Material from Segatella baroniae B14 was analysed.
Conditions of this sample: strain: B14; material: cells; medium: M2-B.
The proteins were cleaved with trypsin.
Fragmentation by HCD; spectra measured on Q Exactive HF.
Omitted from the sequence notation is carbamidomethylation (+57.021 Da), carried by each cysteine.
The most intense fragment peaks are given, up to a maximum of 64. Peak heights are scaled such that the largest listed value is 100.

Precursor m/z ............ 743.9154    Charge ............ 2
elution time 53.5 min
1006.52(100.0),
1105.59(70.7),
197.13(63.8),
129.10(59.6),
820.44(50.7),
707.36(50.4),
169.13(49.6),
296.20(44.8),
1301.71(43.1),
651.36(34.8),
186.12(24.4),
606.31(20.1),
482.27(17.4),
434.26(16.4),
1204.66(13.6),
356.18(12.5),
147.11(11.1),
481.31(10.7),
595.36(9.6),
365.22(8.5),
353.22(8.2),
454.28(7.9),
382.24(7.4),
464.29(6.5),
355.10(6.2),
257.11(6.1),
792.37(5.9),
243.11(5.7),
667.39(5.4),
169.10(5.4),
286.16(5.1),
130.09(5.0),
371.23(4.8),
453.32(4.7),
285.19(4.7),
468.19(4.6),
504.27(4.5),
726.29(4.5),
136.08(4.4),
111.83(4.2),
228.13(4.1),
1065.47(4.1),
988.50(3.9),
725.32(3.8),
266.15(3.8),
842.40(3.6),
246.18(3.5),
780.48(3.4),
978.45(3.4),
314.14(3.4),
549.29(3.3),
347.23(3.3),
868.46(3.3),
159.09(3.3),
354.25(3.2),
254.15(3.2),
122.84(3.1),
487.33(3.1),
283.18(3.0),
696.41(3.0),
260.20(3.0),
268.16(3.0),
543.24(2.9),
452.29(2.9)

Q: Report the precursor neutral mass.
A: It comes to 1485.816 Da, via (m/z − 1.00728) × 2.

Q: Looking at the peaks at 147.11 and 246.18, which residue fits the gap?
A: It works out to 99.07, which fits valine (V) (residue mass 99.07).

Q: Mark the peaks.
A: y1-H2O (129.10), y1-NH3 (130.09), y1 (147.11), W immonium (159.09), b2-NH3 (169.10), int. PV-CO (169.13), b2 (186.12), int. PV (197.13), y2 (246.18), b3-NH3 (266.15), b3 (283.18), int. VW (286.16), int. PVV (296.20), y3 (347.23), b4-NH3 (365.22), b4 (382.24), y4 (434.26), a5 (453.32), b5-NH3 (464.29), b5 (481.31), int. PVVW (482.27), y5 (549.29), int. PVVWI (595.36), y6 (606.31), y12^2+ (651.36), b6 (667.39), int. PVVWIT (696.41), y7 (707.36), b7 (780.48), y8 (820.44), y9-H2O (988.50), y9 (1006.52), y10 (1105.59), y11 (1204.66), y12 (1301.71)

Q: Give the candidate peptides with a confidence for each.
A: GKPVVWITGDSTVK
Conf.: 0.99

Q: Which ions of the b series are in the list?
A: b2, b3, b4, b5, b6 and b7.

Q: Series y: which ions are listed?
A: y1, y2, y3, y4, y5, y6, y7, y8, y9, y10, y11 and y12.